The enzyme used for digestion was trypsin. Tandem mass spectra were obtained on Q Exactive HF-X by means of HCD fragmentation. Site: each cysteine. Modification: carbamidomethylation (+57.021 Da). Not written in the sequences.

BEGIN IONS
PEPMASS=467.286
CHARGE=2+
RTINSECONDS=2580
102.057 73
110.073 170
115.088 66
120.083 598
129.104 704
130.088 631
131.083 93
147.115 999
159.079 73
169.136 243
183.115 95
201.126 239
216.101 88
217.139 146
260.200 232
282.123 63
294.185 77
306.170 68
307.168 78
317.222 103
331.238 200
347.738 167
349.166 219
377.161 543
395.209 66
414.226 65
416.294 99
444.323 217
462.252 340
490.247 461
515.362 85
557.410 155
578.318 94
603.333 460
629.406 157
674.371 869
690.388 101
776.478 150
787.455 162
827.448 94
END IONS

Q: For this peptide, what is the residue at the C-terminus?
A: Lysine, K.

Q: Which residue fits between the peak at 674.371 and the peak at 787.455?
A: The spacing of 113.084 matches leucine or isoleucine (L/I), whose residue mass is 113.084.

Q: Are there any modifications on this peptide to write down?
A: Affirmative: cyclisation to pyroglutamate on the N-terminus.

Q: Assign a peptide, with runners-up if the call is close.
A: (-17.03)-QGAHIIALK
Conf.: almost certain, 99%

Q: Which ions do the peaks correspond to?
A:
y(1): 147.115
b(7): 674.371
y(1)-H2O: 129.104
y(1)-NH3: 130.088
b(4): 377.161
b(5): 490.247
b(6): 603.333
a(5): 462.252
y(2): 260.200
a(4): 349.166
y(4): 444.323
y(3): 331.238
immonium H: 110.073
y(6)++: 347.738
b(8): 787.455
y(5): 557.410

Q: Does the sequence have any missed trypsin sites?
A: None were missed.

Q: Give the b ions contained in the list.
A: b4, b5, b6, b7 and b8.